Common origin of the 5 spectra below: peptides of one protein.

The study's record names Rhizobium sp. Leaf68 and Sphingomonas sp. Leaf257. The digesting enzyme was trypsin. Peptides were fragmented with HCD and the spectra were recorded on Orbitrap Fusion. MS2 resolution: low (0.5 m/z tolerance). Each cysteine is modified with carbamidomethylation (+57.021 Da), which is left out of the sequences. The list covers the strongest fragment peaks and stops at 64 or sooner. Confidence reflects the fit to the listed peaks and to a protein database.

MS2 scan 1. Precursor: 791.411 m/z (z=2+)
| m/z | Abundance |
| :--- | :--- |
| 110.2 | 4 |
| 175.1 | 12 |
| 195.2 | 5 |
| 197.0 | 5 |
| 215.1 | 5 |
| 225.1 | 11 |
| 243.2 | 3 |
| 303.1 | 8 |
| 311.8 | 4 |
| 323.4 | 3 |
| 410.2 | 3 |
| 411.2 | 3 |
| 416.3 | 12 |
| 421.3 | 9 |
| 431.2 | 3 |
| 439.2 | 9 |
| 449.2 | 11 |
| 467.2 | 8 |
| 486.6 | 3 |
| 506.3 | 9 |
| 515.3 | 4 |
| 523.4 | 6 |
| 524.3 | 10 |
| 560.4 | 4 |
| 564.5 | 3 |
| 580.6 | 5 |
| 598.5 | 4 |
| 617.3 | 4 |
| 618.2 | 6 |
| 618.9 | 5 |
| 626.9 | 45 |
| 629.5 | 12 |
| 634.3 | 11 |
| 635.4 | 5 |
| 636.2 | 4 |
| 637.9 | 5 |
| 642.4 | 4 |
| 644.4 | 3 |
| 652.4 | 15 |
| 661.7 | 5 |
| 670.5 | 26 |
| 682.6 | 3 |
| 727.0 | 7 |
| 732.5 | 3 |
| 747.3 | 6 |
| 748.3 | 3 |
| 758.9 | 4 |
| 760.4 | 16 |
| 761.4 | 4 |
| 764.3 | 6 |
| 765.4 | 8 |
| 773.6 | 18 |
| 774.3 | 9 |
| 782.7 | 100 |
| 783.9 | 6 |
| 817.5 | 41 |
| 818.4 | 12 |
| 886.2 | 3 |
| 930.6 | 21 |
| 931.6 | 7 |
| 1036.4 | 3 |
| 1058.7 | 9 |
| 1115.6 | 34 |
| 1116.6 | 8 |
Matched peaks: Imm-H (110.2), y(1) (175.1), a(2) (215.1), b(2)-H2O (225.1), b(2) (243.2), y(2) (303.1), y(3) (416.3), a(4) (439.2), b(4)-H2O (449.2), b(4) (467.2), b(5)-H2O (506.3), y(4) (515.3), b(5) (524.3), y(11)^2 (626.9), y(5) (629.5), b(6)-H2O (634.3), b(6) (652.4), y(12)^2 (670.5), y(13)^2 (727.0), b(7)-H2O (747.3), y(6) (760.4), y(6) iso1 (761.4), b(7) (765.4), precursor-H2O^2 (782.7), y(7) (817.5), y(7) iso1 (818.4), y(8) (930.6), y(8) iso1 (931.6), y(9) (1058.7), y(10) (1115.6), y(10) iso1 (1116.6)
Top hit: ELSHGQLGMNVLQR, 99%

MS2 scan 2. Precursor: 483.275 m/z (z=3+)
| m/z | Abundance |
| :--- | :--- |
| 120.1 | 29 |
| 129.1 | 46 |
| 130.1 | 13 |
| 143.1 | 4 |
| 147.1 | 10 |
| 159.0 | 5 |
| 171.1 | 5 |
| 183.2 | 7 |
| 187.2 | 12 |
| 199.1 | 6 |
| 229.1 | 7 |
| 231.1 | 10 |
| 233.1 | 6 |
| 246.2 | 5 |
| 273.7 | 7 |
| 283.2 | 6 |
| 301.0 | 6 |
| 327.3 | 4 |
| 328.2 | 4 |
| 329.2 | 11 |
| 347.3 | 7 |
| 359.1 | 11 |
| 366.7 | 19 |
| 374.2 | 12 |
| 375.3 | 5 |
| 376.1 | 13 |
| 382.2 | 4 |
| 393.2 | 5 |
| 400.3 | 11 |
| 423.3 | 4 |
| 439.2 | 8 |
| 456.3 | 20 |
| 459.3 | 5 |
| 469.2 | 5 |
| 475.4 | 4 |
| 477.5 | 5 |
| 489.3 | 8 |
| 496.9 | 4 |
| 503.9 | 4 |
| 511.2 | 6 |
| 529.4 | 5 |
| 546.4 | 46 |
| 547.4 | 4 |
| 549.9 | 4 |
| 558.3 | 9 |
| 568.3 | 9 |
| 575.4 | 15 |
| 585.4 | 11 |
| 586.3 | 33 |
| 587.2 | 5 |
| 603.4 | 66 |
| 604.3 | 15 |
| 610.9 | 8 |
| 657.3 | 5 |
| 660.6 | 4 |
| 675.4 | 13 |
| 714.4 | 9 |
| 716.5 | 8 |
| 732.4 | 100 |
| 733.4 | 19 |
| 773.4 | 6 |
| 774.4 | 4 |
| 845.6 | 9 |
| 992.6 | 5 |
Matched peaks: Imm-F (120.1), y(1)-H2O (129.1), y(1) (147.1), y(2) (246.2), y(5)^2 (273.7), b(3) (327.3), y(6)-H2O^2 (329.2), b(6)^2 (359.1), y(7)^2 (366.7), y(3) (374.2), y(8)^2 (423.3), b(4)-NH3 (439.2), b(4) (456.3), y(4) (489.3), y(9)^2 (496.9), y(5) (546.4), y(5) iso1 (547.4), a(5) (575.4), b(5)-H2O (585.4), b(5)-NH3 (586.3), b(5)-NH3 iso1 (587.2), b(5) (603.4), b(5) iso1 (604.3), y(11)^2 (610.9), y(12)^2 (660.6), y(6) (675.4), y(7)-H2O (714.4), b(6) (716.5), y(7) (732.4), y(7) iso1 (733.4), b(7) (773.4), y(8) (845.6), y(9) (992.6)
Top hit: KVVEFIGEGDKVK, 99%

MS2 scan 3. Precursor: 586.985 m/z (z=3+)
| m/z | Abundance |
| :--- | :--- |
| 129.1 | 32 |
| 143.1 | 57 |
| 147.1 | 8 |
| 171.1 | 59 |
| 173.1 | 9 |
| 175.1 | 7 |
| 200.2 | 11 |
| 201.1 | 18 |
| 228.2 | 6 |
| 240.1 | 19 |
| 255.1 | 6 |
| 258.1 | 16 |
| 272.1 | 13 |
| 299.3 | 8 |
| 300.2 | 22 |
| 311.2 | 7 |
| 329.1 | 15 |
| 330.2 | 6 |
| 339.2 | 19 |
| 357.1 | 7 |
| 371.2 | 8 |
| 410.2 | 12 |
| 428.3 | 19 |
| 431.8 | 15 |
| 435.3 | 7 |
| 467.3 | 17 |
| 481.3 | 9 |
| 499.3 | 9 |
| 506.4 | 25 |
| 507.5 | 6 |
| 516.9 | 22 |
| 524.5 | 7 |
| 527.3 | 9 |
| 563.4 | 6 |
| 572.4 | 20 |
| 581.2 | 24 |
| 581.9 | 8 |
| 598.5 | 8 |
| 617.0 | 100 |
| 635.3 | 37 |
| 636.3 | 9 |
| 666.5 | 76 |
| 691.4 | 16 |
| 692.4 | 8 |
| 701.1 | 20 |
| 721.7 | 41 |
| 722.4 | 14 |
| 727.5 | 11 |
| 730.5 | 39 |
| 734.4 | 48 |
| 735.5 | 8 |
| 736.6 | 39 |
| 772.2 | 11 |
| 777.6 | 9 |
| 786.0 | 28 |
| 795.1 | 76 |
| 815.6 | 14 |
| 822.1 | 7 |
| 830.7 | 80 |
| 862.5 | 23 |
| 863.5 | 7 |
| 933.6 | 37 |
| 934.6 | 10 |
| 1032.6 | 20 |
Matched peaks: a(2) (143.1), b(2) (171.1), y(1) (175.1), y(2)-NH3 (255.1), y(2) or a(3) (272.1), b(3) (300.2), b(4)-H2O (410.2), b(4) (428.3), y(7)^2 (431.8), y(3) (435.3), y(8)^2 (467.3), a(5) (499.3), y(4) (506.4), y(4) iso1 (507.5), y(9)^2 (516.9), b(5) (527.3), y(10)-H2O^2 (572.4), b(6) (598.5), y(11)^2 (617.0), y(5) (635.3), y(5) iso1 (636.3), y(12)^2 (666.5), b(7) (727.5), y(13)^2 (730.5), y(6) (734.4), y(14)-H2O^2 (786.0), y(14)^2 (795.1), y(15)^2 (830.7), y(7) (862.5), y(7) iso1 (863.5), y(8) (933.6), y(8) iso1 (934.6), y(9) (1032.6)
Top hit: VAEQVAEVAKVEAYPR, 99%

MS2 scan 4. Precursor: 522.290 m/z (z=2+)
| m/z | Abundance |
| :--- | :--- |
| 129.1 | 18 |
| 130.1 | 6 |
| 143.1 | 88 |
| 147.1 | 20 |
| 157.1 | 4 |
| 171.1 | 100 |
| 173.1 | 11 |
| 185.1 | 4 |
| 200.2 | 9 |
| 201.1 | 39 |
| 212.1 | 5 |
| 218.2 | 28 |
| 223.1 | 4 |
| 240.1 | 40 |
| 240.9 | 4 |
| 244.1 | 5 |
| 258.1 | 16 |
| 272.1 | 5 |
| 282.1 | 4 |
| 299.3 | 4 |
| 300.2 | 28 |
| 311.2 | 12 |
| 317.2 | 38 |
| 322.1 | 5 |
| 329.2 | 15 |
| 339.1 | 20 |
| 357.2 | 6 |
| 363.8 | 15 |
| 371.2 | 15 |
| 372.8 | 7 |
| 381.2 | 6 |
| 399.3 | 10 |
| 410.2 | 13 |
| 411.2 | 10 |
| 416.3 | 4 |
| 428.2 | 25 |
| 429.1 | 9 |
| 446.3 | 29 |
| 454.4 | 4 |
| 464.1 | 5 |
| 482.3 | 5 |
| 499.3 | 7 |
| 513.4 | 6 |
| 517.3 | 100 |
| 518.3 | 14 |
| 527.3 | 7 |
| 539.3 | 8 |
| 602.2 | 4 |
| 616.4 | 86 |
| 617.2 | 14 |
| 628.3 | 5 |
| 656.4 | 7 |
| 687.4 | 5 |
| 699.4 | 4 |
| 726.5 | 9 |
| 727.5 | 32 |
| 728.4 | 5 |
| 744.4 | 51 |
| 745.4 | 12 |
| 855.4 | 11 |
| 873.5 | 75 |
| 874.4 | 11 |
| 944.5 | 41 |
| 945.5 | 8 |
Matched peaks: y(1)-H2O (129.1), a(2) (143.1), y(1) (147.1), b(2) (171.1), y(2)-H2O (200.2), y(2)-NH3 (201.1), y(2) (218.2), a(3) (272.1), y(3)-H2O (299.3), b(3) (300.2), y(3) (317.2), y(7)-H2O^2 (363.8), y(7)^2 (372.8), b(4)-H2O (410.2), b(4) (428.2), b(4) iso1 (429.1), y(4) (446.3), precursor-H2O^2 (513.4), y(5) (517.3), y(5) iso1 (518.3), b(5) (527.3), y(6) (616.4), y(6) iso1 (617.2), a(7) (699.4), y(7)-H2O (726.5), b(7) (727.5), b(7) iso1 (728.4), y(7) (744.4), y(7) iso1 (745.4), y(8)-H2O (855.4), y(8) (873.5), y(8) iso1 (874.4), y(9) (944.5), y(9) iso1 (945.5)
Top hit: VAEQVAEVAK, 99%

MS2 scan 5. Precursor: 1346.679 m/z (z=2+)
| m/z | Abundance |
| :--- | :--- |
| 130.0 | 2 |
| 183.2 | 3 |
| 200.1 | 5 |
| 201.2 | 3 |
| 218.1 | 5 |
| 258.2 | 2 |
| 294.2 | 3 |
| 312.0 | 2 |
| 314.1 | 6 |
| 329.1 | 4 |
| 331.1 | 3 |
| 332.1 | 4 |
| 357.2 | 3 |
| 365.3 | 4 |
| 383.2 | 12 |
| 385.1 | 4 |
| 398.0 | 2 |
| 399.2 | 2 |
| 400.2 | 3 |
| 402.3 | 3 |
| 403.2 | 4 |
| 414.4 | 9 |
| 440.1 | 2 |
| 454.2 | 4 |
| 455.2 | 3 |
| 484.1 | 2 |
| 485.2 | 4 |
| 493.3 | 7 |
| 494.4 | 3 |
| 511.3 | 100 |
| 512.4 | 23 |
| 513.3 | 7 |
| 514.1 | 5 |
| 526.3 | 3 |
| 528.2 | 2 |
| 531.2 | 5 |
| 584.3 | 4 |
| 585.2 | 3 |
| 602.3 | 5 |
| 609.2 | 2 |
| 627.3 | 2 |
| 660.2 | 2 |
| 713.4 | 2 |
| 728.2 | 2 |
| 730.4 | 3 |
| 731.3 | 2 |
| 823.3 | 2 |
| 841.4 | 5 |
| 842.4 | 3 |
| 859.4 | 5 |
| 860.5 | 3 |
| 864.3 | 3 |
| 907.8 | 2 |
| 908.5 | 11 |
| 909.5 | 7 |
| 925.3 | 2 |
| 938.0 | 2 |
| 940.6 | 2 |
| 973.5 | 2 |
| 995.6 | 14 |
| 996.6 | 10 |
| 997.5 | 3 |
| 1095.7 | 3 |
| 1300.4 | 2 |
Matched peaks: b(2)-H2O (183.2), y(2)-H2O (200.1), y(2) (218.1), b(3)-H2O (314.1), b(3) (332.1), b(4)-H2O (385.1), b(4) (403.2), y(4) (414.4), y(5)-H2O (493.3), y(5) (511.3), y(5) iso1 (512.4), b(5) (531.2), b(6)-H2O (584.3), b(6) (602.3), b(7) (730.4), b(8)-H2O (841.4), b(8) (859.4), b(8) iso1 (860.5), y(9) (908.5), y(9) iso1 (909.5), y(10) (995.6), y(10) iso1 (996.6)
Top hit: EAMAQAQELGLDLVEVSPNADPPVAK, 99%

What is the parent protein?
Translation initiation factor IF-3 (infC, A0ABU5LLT8, Sphingomonas sanguinis).

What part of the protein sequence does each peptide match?
EAMAQAQELGLDLVEVSPNADPPVAK (42-67), KVVEFIGEGDKVK (114-126), ELSHGQLGMNVLQR (135-148), VAEQVAEVAK (149-158), VAEQVAEVAKVEAYPR (149-164).

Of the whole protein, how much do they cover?
69 of its 177 residues (39%).